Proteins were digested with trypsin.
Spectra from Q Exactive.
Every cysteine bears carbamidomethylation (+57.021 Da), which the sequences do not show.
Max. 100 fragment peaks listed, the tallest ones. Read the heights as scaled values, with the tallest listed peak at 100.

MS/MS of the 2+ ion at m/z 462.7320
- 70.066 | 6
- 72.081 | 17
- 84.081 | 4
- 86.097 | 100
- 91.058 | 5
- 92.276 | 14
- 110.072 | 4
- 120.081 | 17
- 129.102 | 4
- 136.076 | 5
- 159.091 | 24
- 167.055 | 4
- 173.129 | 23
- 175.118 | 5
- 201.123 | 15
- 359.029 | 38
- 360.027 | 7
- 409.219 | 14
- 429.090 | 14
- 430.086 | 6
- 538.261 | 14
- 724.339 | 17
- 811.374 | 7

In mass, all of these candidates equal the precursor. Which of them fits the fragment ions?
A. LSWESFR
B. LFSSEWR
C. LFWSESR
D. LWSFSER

Candidate A. Ion types: b and y; matched: 6 for A, 2 for B, 2 for C and 3 for D.

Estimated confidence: 0.99
Peak assignments:
86.097  L/I immonium
120.081  F immonium
159.091  W immonium
173.129  a2
175.118  y1
201.123  b2
409.219  y3
538.261  y4
724.339  y5
811.374  y6